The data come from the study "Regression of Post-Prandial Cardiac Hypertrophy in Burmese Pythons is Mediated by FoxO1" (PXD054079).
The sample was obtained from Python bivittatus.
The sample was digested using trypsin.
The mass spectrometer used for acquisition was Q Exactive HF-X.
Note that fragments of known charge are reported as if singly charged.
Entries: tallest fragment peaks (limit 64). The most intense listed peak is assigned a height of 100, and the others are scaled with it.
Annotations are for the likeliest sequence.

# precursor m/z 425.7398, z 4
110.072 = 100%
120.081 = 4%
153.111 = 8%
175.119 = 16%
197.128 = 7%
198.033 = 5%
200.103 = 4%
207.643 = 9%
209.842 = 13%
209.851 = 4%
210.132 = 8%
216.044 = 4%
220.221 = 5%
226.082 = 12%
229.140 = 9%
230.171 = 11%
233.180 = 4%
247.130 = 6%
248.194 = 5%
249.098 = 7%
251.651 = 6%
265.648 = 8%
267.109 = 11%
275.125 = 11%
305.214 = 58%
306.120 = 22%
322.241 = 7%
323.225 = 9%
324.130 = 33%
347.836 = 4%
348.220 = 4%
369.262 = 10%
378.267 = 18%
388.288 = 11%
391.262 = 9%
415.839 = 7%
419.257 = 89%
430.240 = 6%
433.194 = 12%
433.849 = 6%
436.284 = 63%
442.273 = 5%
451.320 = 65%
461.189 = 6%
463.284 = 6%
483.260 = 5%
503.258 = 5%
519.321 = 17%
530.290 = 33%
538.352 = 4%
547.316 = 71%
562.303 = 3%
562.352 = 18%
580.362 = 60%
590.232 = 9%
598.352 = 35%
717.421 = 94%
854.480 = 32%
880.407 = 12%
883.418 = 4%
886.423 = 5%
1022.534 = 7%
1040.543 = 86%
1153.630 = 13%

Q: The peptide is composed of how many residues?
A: 9 amino acid residues.

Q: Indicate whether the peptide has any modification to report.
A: Yes: a TMTpro tag on the N-terminus and a TMTpro tag on K9.

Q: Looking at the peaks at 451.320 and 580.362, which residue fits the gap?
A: gap=129.042; residue=glutamate (E); residue mass=129.043

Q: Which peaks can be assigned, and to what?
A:
110.07,H immonium
717.42,b4
419.26,b1
1040.54,y6
547.32,b2
451.32,y1
580.36,y2
305.21,cleaved tag
530.29,b2-NH3
324.13,GEH internal
854.48,y4
306.12,GEH-H2O internal
562.35,y2-H2O
519.32,a2
1153.63,y7
275.13,HH internal
267.11,EH internal
391.26,a1
1022.53,y6-H2O
249.10,EH-H2O internal
247.13,HH-CO internal
461.19,GEHH internal
483.26,b6-H2O++

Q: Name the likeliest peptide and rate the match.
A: [+304.2071]-NQLGEHHEK[+304.2071] - 99%